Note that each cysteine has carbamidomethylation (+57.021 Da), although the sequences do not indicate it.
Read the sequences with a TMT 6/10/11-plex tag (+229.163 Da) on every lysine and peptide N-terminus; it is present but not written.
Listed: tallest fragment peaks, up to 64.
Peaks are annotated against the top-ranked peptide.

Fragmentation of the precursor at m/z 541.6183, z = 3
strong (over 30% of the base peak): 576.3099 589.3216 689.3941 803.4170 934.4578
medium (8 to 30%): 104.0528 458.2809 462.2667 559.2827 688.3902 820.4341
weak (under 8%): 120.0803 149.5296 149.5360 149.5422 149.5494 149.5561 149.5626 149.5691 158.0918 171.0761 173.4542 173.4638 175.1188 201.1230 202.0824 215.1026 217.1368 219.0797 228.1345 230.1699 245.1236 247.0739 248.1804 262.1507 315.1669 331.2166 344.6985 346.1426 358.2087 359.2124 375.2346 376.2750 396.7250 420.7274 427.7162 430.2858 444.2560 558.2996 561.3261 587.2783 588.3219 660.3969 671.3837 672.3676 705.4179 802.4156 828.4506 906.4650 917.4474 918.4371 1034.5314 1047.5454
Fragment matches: {"175.1188": "y1 +R", "262.1507": "y2 +S", "375.2346": "y3 +L", "462.2667": "y4 +S", "576.3099": "y5 +N", "689.3941": "y6 +L", "820.4341": "y7 +M", "1034.5314": "y9 +VN[Deamidated]", "359.2124": "b1 +E", "458.2809": "b2 +V", "589.3216": "b3 +M", "688.3902": "b4 +V", "803.4170": "b5 +N[Deamidated]", "934.4578": "b6 +M", "1047.5454": "b7 +L", "158.0918": "y1-NH3", "245.1236": "y2-NH3", "358.2087": "y3-NH3", "444.2560": "y4-H2O", "558.2996": "y5-H2O", "559.2827": "y5-NH3", "671.3837": "y6-H2O", "672.3676": "y6-NH3", "918.4371": "y8-NH3", "331.2166": "a1", "430.2858": "a2", "561.3261": "a3", "660.3969": "a4", "906.4650": "a6", "201.1230": "internal-SL", "202.0824": "internal-NS", "215.1026": "internal-VN[Deamidated]", "219.0797": "internal-N[Deamidated]M-CO", "228.1345": "internal-LN", "247.0739": "internal-N[Deamidated]M", "315.1669": "internal-LNS", "346.1426": "internal-MVN[Deamidated]", "104.0528": "imm M", "230.1699": "intact tag"}
Sequence: EVMVN[Deamidated]MLNSLSR - 0.99
Molecular formula: C65[13C]4H120N17[15N]O22S2 | Calculated monoisotopic mass: 1621.8371 Da | Explained intensity: 89% | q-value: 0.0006 | Protein: Sperm microtubule inner protein 6 (SPMIP6, Q8NCR6) | Protein positions: 160-171 | Stretches of unproven order: none

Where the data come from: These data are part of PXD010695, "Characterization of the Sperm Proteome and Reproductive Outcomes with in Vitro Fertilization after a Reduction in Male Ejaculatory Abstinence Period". The sample material stems from Homo sapiens. Sample details: material: sperm from semen; clinical group: normal. Proteolysis: trypsin. Instrument: Orbitrap Fusion; fragmentation: HCD.